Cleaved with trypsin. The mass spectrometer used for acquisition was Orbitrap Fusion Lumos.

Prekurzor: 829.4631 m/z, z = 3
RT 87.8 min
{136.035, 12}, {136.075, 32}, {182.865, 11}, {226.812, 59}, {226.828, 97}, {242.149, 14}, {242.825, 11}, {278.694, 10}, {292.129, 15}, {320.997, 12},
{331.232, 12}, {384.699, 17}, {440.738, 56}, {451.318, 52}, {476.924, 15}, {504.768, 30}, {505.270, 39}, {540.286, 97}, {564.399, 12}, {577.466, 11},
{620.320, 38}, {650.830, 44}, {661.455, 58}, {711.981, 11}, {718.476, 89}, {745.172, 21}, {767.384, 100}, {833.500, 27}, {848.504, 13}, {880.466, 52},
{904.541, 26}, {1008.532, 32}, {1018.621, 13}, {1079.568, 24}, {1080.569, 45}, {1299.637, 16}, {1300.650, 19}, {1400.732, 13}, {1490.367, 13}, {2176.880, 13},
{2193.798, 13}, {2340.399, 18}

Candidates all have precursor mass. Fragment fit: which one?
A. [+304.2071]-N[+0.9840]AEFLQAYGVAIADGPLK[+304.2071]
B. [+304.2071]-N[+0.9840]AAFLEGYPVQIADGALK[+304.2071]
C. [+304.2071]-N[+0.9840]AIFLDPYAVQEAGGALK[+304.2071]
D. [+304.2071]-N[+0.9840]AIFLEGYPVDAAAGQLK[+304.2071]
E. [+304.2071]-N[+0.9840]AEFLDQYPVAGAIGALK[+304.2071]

A fits best.

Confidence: strong
Ion assignments: 136.075 (Imm-Y), 242.149 (internal-LQ), 292.129 (internal-AYG), 331.232 (y3++), 451.318 (y1), 564.399 (y2), 620.320 (b3), 661.455 (y3), 718.476 (y4), 767.384 (b4), 833.500 (y5), 880.466 (b5), 904.541 (y6), 1008.532 (b6), 1079.568 (b7), 1299.637 (b9), 1300.650 (b9 iso1)